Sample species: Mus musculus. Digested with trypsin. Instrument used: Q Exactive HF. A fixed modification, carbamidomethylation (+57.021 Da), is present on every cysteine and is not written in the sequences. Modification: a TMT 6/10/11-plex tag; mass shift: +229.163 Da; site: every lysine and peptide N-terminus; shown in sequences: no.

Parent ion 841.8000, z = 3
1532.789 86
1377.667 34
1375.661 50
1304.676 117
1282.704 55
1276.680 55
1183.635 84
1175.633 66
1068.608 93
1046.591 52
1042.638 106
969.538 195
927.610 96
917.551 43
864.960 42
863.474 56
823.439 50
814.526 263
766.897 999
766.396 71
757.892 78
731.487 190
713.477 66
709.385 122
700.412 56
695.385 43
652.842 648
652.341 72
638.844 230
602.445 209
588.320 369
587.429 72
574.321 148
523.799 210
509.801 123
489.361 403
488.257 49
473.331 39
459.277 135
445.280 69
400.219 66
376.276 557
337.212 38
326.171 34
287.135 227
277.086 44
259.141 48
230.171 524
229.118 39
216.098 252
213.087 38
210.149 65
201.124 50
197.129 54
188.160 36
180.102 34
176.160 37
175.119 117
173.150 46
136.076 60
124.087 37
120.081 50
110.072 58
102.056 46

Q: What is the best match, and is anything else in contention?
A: KGSGEEEEIDIM[Oxidation]ELLK (confidence 99%)

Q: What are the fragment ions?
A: 766.897 = b10++; 652.842 = b8++; 376.276 = y1; 230.171 = intact tag; 489.361 = y2; 588.320 = b7++; 814.526 = y5-CH4SO; 523.799 = b6++; 602.445 = y3; 731.487 = b3; 459.277 = b5++; 709.385 = b9++; 1304.676 = b8; 1042.638 = y7-CH4SO; 927.610 = y6-CH4SO; 1532.789 = b10; 757.892 = b10-H2O++; 587.429 = b1; 1175.633 = b7; 713.477 = b3-H2O; 1276.680 = a8; 1046.591 = b6; 823.439 = b11++; 201.124 = internal ID-CO; 102.056 = Imm-E; 277.086 = internal M[Oxidation]E; 917.551 = b5; 229.118 = internal ID

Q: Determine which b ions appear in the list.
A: b1, b3, b5, b6, b7, b8, b9, b10 and b11.